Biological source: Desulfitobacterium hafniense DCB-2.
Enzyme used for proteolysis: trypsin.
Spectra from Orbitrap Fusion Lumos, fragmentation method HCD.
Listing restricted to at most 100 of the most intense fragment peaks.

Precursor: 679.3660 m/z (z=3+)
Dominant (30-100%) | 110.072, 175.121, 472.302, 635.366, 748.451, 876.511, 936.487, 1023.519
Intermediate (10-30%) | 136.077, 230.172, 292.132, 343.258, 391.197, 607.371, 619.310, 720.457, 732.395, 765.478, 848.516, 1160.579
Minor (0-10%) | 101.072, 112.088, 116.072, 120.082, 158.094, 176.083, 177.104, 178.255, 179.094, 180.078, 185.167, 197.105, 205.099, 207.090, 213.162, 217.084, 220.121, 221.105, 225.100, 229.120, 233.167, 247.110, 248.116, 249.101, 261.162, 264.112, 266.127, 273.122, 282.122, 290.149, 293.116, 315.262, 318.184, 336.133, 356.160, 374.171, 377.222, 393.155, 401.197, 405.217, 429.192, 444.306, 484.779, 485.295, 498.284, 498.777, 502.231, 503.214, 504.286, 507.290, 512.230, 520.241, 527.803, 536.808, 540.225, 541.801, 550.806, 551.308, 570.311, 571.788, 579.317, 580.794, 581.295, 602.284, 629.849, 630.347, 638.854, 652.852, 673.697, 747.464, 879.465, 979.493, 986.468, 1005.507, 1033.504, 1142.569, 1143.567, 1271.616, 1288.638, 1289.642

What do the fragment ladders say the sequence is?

The precursor's neutral mass is 2035.076 Da, given m/z 679.3660 and charge 3+.

Take water plus a proton (19.018) as the start and read the y series from the C-terminus:
y1 175.121: +156.103 = R
y2 290.149: +115.028 = D
y3 391.197: +101.048 = T
y4 520.241: +129.044 = E
y5 619.310: +99.069 = V
y6 732.395: +113.085 = L/I
y7 879.465: +147.070 = F
y8 936.487: +57.022 = G
y9 1023.519: +87.032 = S
y10 1160.579: +137.060 = H
y11 1288.638: +128.059 = Q
MH+ minus the last y ion: 747.45 = residues left unassigned

b-ion series, N-terminus onward, starting at 1.007 (a proton):
b1 343.258: +342.251 = L/I with the terminal +229.16
b2 472.302: +129.044 = E
b3 635.366: +163.064 = Y
b4 748.451: +113.085 = L/I
b5 876.511: +128.060 = Q

This spectrum was matched to [TMT6plex]-IEYIQHSGFIVETDR, which has a computed mass of 2035.058 Da. The masses do not tell L from I, so that choice is not read from the ladders.

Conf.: almost certain, 99%
Ion assignments:
- imm(Q), 101.072
- imm(H), 110.072
- imm(R-NH3), 112.088
- imm(F), 120.082
- imm(Y), 136.077
- y1-NH3, 158.094
- y1, 175.121
- int GF-CO, 177.104
- int IV-CO, 185.167
- int HS-CO, 197.105
- int GF, 205.099
- int HS-H2O, 207.090
- int IV, 213.162
- int TD, 217.084
- int HS, 225.100
- int VE, 229.120
- tag ion, 230.172
- int FI-CO, 233.167
- int FI, 261.162
- int HSG-H2O, 264.112
- int QH, 266.127
- y2-NH3, 273.122
- int HSG, 282.122
- y2, 290.149
- int SGF, 292.132
- int EY, 293.116
- a1, 315.262
- int GFI, 318.184
- b1, 343.258
- y3-NH3, 374.171
- y3, 391.197
- int YIQ, 405.217
- int HSGF, 429.192
- a2, 444.306
- b2, 472.302
- b6-H2O++, 498.284
- b6-NH3++, 498.777
- y4-H2O, 502.231
- y4-NH3, 503.214
- b6++, 507.290
- y4, 520.241
- b7-H2O++, 541.801
- b7++, 550.806
- b7++ isotope, 551.308
- b8-H2O++, 570.311
- y10-H2O++, 571.788
- b8++, 579.317
- y10++, 580.794
- y10++ isotope, 581.295
- y5-NH3, 602.284
- a3, 607.371
- y5, 619.310
- b3, 635.366
- b9++, 652.852
- precursor-NH3+++, 673.697
- a4, 720.457
- y6, 732.395
- b4, 748.451
- a5, 848.516
- b5, 876.511
- y7, 879.465
- y8, 936.487
- y9-H2O, 1005.507
- y9, 1023.519
- y10-H2O, 1142.569
- y10-H2O isotope, 1143.567
- y10, 1160.579
- y11-NH3, 1271.616
- y11, 1288.638
- y11 isotope, 1289.642